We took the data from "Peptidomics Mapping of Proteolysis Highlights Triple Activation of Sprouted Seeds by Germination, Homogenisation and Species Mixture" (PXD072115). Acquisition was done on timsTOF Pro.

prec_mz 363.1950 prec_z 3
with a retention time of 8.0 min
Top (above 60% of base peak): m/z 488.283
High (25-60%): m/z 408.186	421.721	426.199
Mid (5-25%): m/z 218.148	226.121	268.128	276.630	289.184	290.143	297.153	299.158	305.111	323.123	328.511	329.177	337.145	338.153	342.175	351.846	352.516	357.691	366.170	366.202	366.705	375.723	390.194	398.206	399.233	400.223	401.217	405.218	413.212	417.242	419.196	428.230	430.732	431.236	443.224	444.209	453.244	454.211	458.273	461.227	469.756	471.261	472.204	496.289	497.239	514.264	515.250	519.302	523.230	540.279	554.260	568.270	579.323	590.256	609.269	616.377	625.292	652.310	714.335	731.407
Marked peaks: 218.148 y2 +AK; 289.184 y3 +A; 417.242 y4 +Q; 488.283 y5 +A; 616.377 y6 +K; 731.407 y7 +D; 366.202 y7²⁺; 430.732 y8²⁺ +E; 472.204 b4; 399.233 y4-H2O; 400.223 y4-NH3; 471.261 y5-NH3; 357.691 y7-NH3²⁺; 421.721 y8-H2O²⁺; 329.177 a3; 444.209 a4; 342.175 int. AQAA; 443.224 int. DKAQ; 431.236 y8²⁺ iso1
ID: NIEDKAQAAK
ID confidence: very high, 99%
Runners-up: none
Modifications: none
Bond coverage: 7 of 9
Peptide ends: one end was not made by the enzyme
Residues whose order the peaks leave open: N1-I2, A9-K10